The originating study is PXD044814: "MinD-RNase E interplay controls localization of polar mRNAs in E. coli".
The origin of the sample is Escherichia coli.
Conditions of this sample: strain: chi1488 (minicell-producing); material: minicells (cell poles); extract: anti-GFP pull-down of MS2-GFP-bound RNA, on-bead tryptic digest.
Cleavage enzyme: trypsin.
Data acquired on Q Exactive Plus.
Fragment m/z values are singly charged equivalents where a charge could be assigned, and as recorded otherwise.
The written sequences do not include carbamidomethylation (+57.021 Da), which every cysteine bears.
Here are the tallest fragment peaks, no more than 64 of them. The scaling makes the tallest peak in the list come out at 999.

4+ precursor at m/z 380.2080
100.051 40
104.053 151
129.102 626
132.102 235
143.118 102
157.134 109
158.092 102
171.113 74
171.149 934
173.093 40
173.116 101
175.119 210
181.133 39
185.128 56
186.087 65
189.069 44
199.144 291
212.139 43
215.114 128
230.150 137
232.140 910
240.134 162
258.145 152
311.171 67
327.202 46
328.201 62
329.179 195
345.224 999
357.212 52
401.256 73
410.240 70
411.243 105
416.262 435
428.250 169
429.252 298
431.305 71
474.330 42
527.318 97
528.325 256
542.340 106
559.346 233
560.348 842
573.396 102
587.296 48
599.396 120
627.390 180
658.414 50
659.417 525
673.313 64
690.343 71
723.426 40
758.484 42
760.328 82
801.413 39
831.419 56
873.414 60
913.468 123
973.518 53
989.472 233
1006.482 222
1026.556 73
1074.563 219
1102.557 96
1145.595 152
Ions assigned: 175.119 y1; 232.140 y2; 345.224 y3; 173.116 y3 2+; 416.262 y4; 230.150 b2; 673.313 b6; 801.413 b7; 989.472 b9; 1102.557 b10; 587.296 b11 2+; 158.092 y1-NH3; 215.114 y2-NH3; 328.201 y3-NH3; 212.139 b2-H2O; 1074.563 a10; 104.053 imm(M)
What it could be:
#1 TKADQEKMGLALGR - 0.98
Modified residues: none | Molecular formula: C63H112N20O21S | Calculated monoisotopic mass: 1516.8032 Da | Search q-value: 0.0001 | Protein: Elongation factor G (fusA, P0A6N0) | Residues: 424-437 | Observed mass: 1516.803 Da | Residues the ladder does not order: T1-K2, A3-E6, M8-G9